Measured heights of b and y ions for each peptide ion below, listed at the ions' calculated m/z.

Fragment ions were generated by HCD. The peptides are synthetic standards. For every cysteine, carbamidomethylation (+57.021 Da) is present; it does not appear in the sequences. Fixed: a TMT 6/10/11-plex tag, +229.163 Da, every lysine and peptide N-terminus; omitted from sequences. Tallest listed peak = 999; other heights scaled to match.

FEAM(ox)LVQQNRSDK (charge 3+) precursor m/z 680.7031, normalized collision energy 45
mz 367.722 | I 40 | ann y4^2+
mz 376.276 | I 999 | ann y1
mz 377.239 | I 529 | ann b1
mz 424.743 | I 40 | ann y5^2+
mz 488.772 | I 40 | ann y6^2+
mz 491.303 | I 280 | ann y2
mz 506.281 | I 879 | ann b2
mz 552.802 | I 60 | ann y7^2+
mz 577.318 | I 989 | ann b3
mz 578.335 | I 669 | ann y3
mz 602.336 | I 80 | ann y8^2+
mz 658.878 | I 100 | ann y9^2+
mz 724.354 | I 260 | ann b4
mz 734.436 | I 20 | ann y4
mz 837.438 | I 80 | ann b5
mz 848.479 | I 50 | ann y5
mz 936.506 | I 30 | ann b6
mz 976.537 | I 50 | ann y6
mz 1104.596 | I 100 | ann y7
mz 1203.664 | I 90 | ann y8
mz 1316.748 | I 90 | ann y9
mz 1663.864 | I 130 | ann y12

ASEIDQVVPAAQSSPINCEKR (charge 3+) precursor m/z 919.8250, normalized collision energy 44
mz 175.119 | I 110 | ann y1
mz 266.692 | I 20 | ann y2^2+
mz 301.207 | I 220 | ann b1
mz 331.213 | I 10 | ann y3^2+
mz 388.239 | I 180 | ann b2
mz 517.282 | I 799 | ann b3
mz 532.377 | I 90 | ann y2
mz 573.319 | I 10 | ann y7^2+
mz 630.366 | I 330 | ann b4
mz 661.419 | I 10 | ann y3
mz 745.393 | I 999 | ann b5
mz 821.450 | I 20 | ann y4
mz 873.452 | I 579 | ann b6
mz 935.493 | I 20 | ann y5
mz 972.520 | I 140 | ann b7
mz 1071.588 | I 50 | ann b8
mz 1145.630 | I 70 | ann y7
mz 1232.662 | I 30 | ann y8
mz 1319.694 | I 50 | ann y9
mz 1518.790 | I 20 | ann y11
mz 1686.880 | I 40 | ann y13

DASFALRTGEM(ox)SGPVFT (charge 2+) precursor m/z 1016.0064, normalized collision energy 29
mz 267.134 | I 224 | ann y2
mz 345.197 | I 734 | ann b1
mz 416.234 | I 235 | ann b2
mz 463.255 | I 153 | ann y4
mz 503.266 | I 204 | ann b3
mz 520.277 | I 61 | ann y5
mz 546.306 | I 20 | ann b8^2+
mz 574.817 | I 10 | ann b9^2+
mz 607.309 | I 31 | ann y6
mz 639.338 | I 316 | ann b10^2+
mz 650.335 | I 153 | ann b4
mz 712.856 | I 61 | ann b11^2+
mz 721.372 | I 184 | ann b5
mz 754.344 | I 10 | ann y7
mz 756.372 | I 112 | ann b12^2+
mz 784.882 | I 275 | ann b13^2+
mz 833.409 | I 163 | ann b14^2+
mz 834.456 | I 163 | ann b6
mz 882.943 | I 999 | ann b15^2+
mz 956.477 | I 907 | ann b16^2+
mz 990.557 | I 82 | ann b7
mz 1091.605 | I 31 | ann b8
mz 1148.626 | I 20 | ann b9
mz 1197.557 | I 41 | ann y11
mz 1277.669 | I 61 | ann b10
mz 1310.641 | I 31 | ann y12
mz 1381.678 | I 31 | ann y13
mz 1424.704 | I 20 | ann b11
mz 1528.746 | I 31 | ann y14
mz 1568.758 | I 41 | ann b13
mz 1615.778 | I 31 | ann y15
mz 1686.816 | I 51 | ann y16

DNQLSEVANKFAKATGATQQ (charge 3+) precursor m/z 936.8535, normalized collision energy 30
mz 147.076 | I 70 | ann y1
mz 275.135 | I 30 | ann y2
mz 345.197 | I 140 | ann b1
mz 376.183 | I 70 | ann y3
mz 459.240 | I 40 | ann b2
mz 587.299 | I 70 | ann b3
mz 605.289 | I 40 | ann y6
mz 700.383 | I 70 | ann b4
mz 779.435 | I 230 | ann b10^2+
mz 804.977 | I 50 | ann y11^2+
mz 852.970 | I 170 | ann b11^2+
mz 861.999 | I 100 | ann y12^2+
mz 888.488 | I 999 | ann b12^2+
mz 897.517 | I 100 | ann y13^2+
mz 916.457 | I 140 | ann b6
mz 947.052 | I 150 | ann y14^2+
mz 1011.573 | I 40 | ann y15^2+
mz 1015.526 | I 80 | ann b7
mz 1033.584 | I 70 | ann y8
mz 1055.089 | I 80 | ann y16^2+
mz 1067.117 | I 110 | ann b13^2+
mz 1086.563 | I 40 | ann b8
mz 1102.636 | I 130 | ann b14^2+
mz 1104.621 | I 70 | ann y9
mz 1111.631 | I 50 | ann y17^2+
mz 1181.670 | I 40 | ann b16^2+
mz 1217.189 | I 80 | ann b17^2+
mz 1232.682 | I 80 | ann y19^2+
mz 1251.689 | I 60 | ann y10
mz 1267.713 | I 70 | ann b18^2+
mz 1331.742 | I 40 | ann b19^2+

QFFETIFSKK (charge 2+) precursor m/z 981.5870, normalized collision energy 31
mz 358.229 | I 759 | ann b1
mz 376.276 | I 310 | ann y1
mz 505.297 | I 490 | ann b2
mz 652.366 | I 490 | ann b3
mz 781.408 | I 490 | ann b4
mz 793.953 | I 300 | ann b9^2+
mz 802.976 | I 400 | ann y9^2+
mz 820.566 | I 280 | ann y3
mz 882.456 | I 559 | ann b5
mz 967.634 | I 999 | ann y4
mz 995.540 | I 500 | ann b6
mz 1080.718 | I 310 | ann y5
mz 1142.608 | I 340 | ann b7
mz 1181.766 | I 599 | ann y6
mz 1310.808 | I 500 | ann y7
mz 1457.877 | I 569 | ann y8
mz 1586.898 | I 270 | ann b9
mz 1604.945 | I 799 | ann y9

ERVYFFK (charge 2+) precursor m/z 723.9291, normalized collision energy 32
mz 359.213 | I 170 | ann b1
mz 376.276 | I 989 | ann y1
mz 515.314 | I 480 | ann b2
mz 523.344 | I 360 | ann y2
mz 544.826 | I 999 | ann y6^2+
mz 614.382 | I 100 | ann b3
mz 670.413 | I 290 | ann y3
mz 777.446 | I 90 | ann b4
mz 833.476 | I 440 | ann y4
mz 924.514 | I 80 | ann b5
mz 932.544 | I 420 | ann y5
mz 1071.583 | I 220 | ann b6

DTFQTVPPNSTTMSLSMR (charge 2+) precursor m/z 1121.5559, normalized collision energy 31
mz 175.119 | I 20 | ann y1
mz 345.197 | I 50 | ann b1
mz 446.245 | I 40 | ann b2
mz 593.308 | I 70 | ann y5
mz 661.316 | I 40 | ann y12^2+
mz 721.372 | I 120 | ann b4
mz 724.348 | I 10 | ann y6
mz 822.419 | I 280 | ann b5
mz 921.488 | I 440 | ann b6
mz 1013.475 | I 30 | ann y9
mz 1224.571 | I 80 | ann y11
mz 1321.624 | I 999 | ann y12
mz 1420.692 | I 90 | ann y13
mz 1521.740 | I 80 | ann y14
mz 1649.804 | I 40 | ann b13
mz 1796.867 | I 10 | ann y16
mz 1897.915 | I 20 | ann y17

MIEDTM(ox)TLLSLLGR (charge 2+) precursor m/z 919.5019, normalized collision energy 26
mz 175.119 | I 133 | ann y1
mz 232.140 | I 67 | ann y2
mz 361.211 | I 400 | ann b1
mz 458.309 | I 67 | ann y4
mz 474.295 | I 400 | ann b2
mz 545.341 | I 133 | ann y5
mz 603.337 | I 266 | ann b3
mz 658.425 | I 67 | ann y6
mz 718.364 | I 999 | ann b4
mz 819.412 | I 67 | ann b5
mz 872.556 | I 67 | ann y8
mz 1120.639 | I 466 | ann y10
mz 1235.666 | I 133 | ann y11
mz 1293.663 | I 67 | ann b9
mz 1364.709 | I 133 | ann y12
mz 1477.793 | I 200 | ann y13

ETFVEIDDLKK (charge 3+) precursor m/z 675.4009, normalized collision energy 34
mz 359.213 | I 200 | ann b1
mz 367.270 | I 40 | ann y2^2+
mz 376.276 | I 160 | ann y1
mz 423.812 | I 999 | ann y3^2+
mz 460.260 | I 110 | ann b2
mz 481.326 | I 749 | ann y4^2+
mz 538.839 | I 70 | ann y5^2+
mz 595.381 | I 200 | ann y6^2+
mz 607.329 | I 130 | ann b3
mz 659.903 | I 120 | ann y7^2+
mz 706.397 | I 130 | ann b4
mz 709.437 | I 110 | ann y8^2+
mz 733.534 | I 30 | ann y2
mz 782.971 | I 80 | ann y9^2+
mz 824.964 | I 70 | ann b10^2+
mz 833.495 | I 160 | ann y10^2+
mz 835.440 | I 140 | ann b5
mz 846.618 | I 30 | ann y3
mz 948.524 | I 40 | ann b6
mz 961.645 | I 20 | ann y4
mz 1063.551 | I 120 | ann b7
mz 1076.672 | I 30 | ann y5
mz 1178.578 | I 120 | ann b8
mz 1189.756 | I 20 | ann y6
mz 1318.798 | I 10 | ann y7

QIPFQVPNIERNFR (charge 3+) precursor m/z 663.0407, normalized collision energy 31
mz 120.081 | I 20 | ann immonium F
mz 175.119 | I 250 | ann y1
mz 296.669 | I 400 | ann y4^2+
mz 322.187 | I 30 | ann y2
mz 358.229 | I 509 | ann b1
mz 361.191 | I 10 | ann y5^2+
mz 417.733 | I 30 | ann y6^2+
mz 436.230 | I 50 | ann y3
mz 471.313 | I 789 | ann b2
mz 523.281 | I 300 | ann y8^2+
mz 568.366 | I 10 | ann b3
mz 572.815 | I 70 | ann y9^2+
mz 592.331 | I 30 | ann y4
mz 636.844 | I 20 | ann y10^2+
mz 710.378 | I 40 | ann y11^2+
mz 715.434 | I 330 | ann b4
mz 721.374 | I 10 | ann y5
mz 758.905 | I 999 | ann y12^2+
mz 776.446 | I 40 | ann b11^2+
mz 815.447 | I 410 | ann y13^2+
mz 833.467 | I 70 | ann b12^2+
mz 834.458 | I 30 | ann y6
mz 843.493 | I 500 | ann b5
mz 907.002 | I 220 | ann b13^2+
mz 942.561 | I 310 | ann b6
mz 948.501 | I 20 | ann y7
mz 1045.554 | I 280 | ann y8
mz 1144.622 | I 30 | ann y9
mz 1153.657 | I 20 | ann b8
mz 1395.783 | I 60 | ann b10
mz 1516.802 | I 20 | ann y12